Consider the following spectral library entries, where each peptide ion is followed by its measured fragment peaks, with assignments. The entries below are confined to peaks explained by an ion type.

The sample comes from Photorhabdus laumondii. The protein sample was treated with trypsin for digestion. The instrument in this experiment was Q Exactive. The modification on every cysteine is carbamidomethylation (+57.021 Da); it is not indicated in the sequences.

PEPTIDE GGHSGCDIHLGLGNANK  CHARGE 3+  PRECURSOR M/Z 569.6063
673.363|100 (y7)
129.103|87 (y1-H2O)
786.447|71 (y8)
784.304|56 (b8)
461.185|56 (b9^2)
671.217|55 (b7)
252.109|46 (b3)
462.257|34 (y9^2)
234.099|34 (b3-H2O)
147.113|33 (y1)
728.354|31 (y14^2)
339.141|29 (b4)
251.150|29 (internal IH)
261.156|28 (y2)
518.799|27 (y10^2)
688.313|27 (b14^2)
503.257|24 (y5)
130.087|23 (y1-NH3)
546.239|23 (b11^2)
674.374|21 (y7 13C)
531.591|21 (y15^3)
923.508|20 (y9)
224.114|18 (a3)
517.729|16 (b10^2)
723.832|15 (b15^2)
244.129|15 (y2-NH3)
756.311|15 (a8)
766.296|14 (b8-H2O)
653.210|14 (b7-H2O)
452.179|13 (b9-H2O^2)
563.934|13 (parent-NH3^3)
921.362|12 (b9)
420.119|12 (internal SGCD)
616.341|12 (y6)
684.834|11 (y13^2)
537.235|11 (b11-H2O^2)
563.602|11 (parent-H2O^3)
225.099|11 (internal HS)
ID confidence: 0.99